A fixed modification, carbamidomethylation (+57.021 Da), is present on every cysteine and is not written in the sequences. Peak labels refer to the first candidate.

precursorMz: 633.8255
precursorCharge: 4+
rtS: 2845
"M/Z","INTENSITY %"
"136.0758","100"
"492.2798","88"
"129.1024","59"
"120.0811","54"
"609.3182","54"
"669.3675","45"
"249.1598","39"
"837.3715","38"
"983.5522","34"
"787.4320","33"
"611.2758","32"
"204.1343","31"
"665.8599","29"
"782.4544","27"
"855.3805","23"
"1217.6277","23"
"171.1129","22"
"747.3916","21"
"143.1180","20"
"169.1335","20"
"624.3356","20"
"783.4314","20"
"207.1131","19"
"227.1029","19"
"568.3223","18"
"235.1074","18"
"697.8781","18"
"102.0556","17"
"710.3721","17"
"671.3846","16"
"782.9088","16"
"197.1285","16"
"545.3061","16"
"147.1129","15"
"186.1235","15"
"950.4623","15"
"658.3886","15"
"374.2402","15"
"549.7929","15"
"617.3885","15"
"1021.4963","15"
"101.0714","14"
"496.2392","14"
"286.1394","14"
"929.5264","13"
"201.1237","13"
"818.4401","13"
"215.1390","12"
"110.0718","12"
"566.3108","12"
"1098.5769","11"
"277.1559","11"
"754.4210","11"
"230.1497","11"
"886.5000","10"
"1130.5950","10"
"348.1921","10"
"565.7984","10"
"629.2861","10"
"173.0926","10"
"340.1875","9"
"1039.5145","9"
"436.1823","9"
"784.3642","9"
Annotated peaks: 147.11 y1; 204.13 y2; 374.24 y4; 568.32 y6; 669.37 y7; 782.45 y8; 929.53 y9; 1130.60 y11; 565.80 y11++; 1217.63 y12; 609.32 y12++; 665.86 y13++; 747.39 y14++; 782.91 y15++; 629.29 b6; 855.38 b8; 1039.51 b10; 129.10 y1-H2O; 186.12 y2-H2O; 611.28 b6-H2O; 837.37 b8-H2O; 950.46 b9-H2O; 1021.50 b10-H2O; 102.06 a1; 173.09 a2; 143.12 GI-CO internal; 171.11 GI internal; 197.13 IT-H2O internal; 201.12 IS internal; 207.11 AY-CO internal; 215.14 IT internal; 227.10 PE internal; 235.11 AY internal; 249.16 YI-CO internal; 277.16 YI internal; 340.19 PEL internal; 348.19 LAY internal; 436.18 SSNF internal; 101.07 imm. Q; 110.07 imm. H; 120.08 imm. F; 136.08 imm. Y
Best match: EAGKQDPELAYISSNFITGHGIGK 0.99
Formula: C112H174N30O37; Monoisotopic mass: 2531.2656 Da; Error: +2.9 ppm; Share of listed intensity explained: 69%; Bonds covered: 14 of 23; Organism: Homo sapiens; Measured neutral mass: 2531.273 Da; Order not shown by the fragments: E1-D6, P7-E8, S14-N15, G19-H20, G21-I22

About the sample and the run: The sample originates from Homo sapiens. The study screens for substrates of the prolyl hydroxylase PHD3 and the asparaginyl hydroxylase FIH in HEK293T cells, using DMOG to trap enzyme-substrate complexes. V5-tagged hydroxylases or an empty vector were overexpressed, with or without DMOG, then immunoprecipitated and analysed by label-free quantitative interaction proteomics. Conditions of this sample: strain: HEK293T; medium: DMEM with 10% fetal calf serum and 2 mM glutamine; method: Q Exactive, HCD, label-free. Digestion of the proteins employed trypsin. Fragment ions were generated by HCD.